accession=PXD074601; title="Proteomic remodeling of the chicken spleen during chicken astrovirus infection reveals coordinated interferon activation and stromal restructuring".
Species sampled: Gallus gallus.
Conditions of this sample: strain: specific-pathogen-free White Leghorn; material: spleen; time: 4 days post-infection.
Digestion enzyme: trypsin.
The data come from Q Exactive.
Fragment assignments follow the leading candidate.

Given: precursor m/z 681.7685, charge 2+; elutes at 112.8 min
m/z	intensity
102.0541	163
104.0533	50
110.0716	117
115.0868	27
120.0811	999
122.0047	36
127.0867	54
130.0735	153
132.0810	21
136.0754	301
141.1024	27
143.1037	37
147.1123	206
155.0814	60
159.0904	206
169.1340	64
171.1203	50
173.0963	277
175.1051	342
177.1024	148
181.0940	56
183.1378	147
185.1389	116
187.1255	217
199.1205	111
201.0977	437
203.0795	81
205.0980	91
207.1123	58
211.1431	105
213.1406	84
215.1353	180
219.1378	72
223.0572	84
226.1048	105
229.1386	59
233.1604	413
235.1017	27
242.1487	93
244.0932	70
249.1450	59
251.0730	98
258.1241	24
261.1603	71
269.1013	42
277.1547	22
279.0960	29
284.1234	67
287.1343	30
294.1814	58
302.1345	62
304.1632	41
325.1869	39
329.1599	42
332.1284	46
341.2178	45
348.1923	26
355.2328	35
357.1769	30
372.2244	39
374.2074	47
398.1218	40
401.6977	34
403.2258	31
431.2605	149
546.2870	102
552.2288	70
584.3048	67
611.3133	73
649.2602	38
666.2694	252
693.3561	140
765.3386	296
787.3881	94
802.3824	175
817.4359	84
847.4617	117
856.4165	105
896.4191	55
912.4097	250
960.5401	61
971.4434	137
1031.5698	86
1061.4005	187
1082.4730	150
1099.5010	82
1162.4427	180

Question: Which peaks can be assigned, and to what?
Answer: imm. F 120.0811, y6 765.3386, y5 666.2694, y7 912.4097, y8 1061.4005, y9 1162.4427, imm. E 102.0541, y4 552.2288, b3-H2O 284.1234, b3 302.1345, y2 304.1632, TC(+45.99)F internal 398.1218, y3 403.2258, y2-NH3 287.1343

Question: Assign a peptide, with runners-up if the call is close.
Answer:
* AETC(+45.99)FVNC(+45.99)VER, 99%
Likely interfering peptide: FLQDYFDGNLK/2 at m/z 680.33, with y1 147.1123, b2 261.1603, y4 431.2605, y5 546.2870, y6 693.3561, y7 856.4165, y8 971.4434, y9 1099.5010